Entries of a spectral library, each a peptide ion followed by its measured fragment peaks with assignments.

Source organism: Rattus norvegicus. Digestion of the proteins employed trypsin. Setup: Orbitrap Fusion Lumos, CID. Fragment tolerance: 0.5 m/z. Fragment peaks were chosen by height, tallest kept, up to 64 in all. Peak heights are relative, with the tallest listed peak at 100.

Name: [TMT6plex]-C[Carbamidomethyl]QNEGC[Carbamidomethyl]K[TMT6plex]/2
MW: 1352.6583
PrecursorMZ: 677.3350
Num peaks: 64
230.20 13
362.18 6 a1+
376.23 11 y1+
390.22 11 b1+
490.31 4 a2+
514.66 3
518.24 10 b2+
531.26 5
535.25 3
536.25 4 y2+
590.44 4
591.91 3
593.26 34 y3+
598.22 4
599.17 16
604.15 3
606.31 3
613.28 15
623.00 7
631.97 32
633.33 3
636.47 6
641.47 4
642.44 11
644.66 12
645.39 53
646.63 3
647.33 8
649.46 3
650.33 3
653.23 4
654.60 8
655.64 6
656.28 4
658.04 2
659.38 19
660.30 7
661.62 5
668.53 100 precursor-H2O++
669.56 4
704.24 4 y4-H2O+
722.33 10 y4+
733.36 5 a4+
761.34 29 b4+
762.36 3 b4+ isotope
818.34 5
819.44 4
822.39 2
823.41 4
836.39 17 y5+
946.42 3 y6-H2O+
947.41 7 y6-NH3+
950.37 3 a6+
964.43 13 y6+
978.37 12 b6+
996.38 13
1124.53 18
1177.61 3
1178.56 10
1179.52 5
1195.58 82
1196.54 29
1197.58 18
1199.55 8
Confidence in the match: 99%